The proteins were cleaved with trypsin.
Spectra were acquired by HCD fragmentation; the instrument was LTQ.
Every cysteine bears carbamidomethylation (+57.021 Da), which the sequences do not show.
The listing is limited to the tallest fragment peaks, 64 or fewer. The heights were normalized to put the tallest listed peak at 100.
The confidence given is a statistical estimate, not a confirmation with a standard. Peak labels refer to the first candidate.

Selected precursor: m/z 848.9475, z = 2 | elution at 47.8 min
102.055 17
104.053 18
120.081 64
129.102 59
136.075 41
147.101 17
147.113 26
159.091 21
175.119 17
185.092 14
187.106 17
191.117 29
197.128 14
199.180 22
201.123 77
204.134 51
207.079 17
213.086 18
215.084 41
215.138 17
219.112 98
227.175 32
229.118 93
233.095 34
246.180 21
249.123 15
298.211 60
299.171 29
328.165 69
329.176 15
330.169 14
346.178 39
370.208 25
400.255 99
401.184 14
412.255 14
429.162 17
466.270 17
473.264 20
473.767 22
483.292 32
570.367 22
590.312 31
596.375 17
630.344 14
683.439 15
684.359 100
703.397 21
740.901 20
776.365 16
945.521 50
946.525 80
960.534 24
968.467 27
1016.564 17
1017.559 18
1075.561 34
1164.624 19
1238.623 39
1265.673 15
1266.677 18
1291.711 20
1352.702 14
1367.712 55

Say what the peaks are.
mz,ion
147.113,y1 +K
246.180,y2 +V
590.312,y6
703.397,y7 +L
960.534,y10 +GTV
1075.561,y11 +D
1238.623,y12 +Y
233.095,b2 +MT
346.178,b3 +I
129.102,y1-H2O
215.084,b2-H2O
328.165,b3-H2O
776.365,b7-H2O
102.055,imm. E
104.053,imm. M
136.075,imm. Y

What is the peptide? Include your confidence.
MTILYDGTVLGSAEVK (confident)

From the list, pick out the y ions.
y1, y2, y6, y7, y10, y11 and y12.

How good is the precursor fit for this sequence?
The m/z calculates to 848.9449, so the error is +3.0 ppm.

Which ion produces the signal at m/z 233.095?
The signal at m/z 233.095 is annotated b2: the first 2 residues (MT), charge 1+.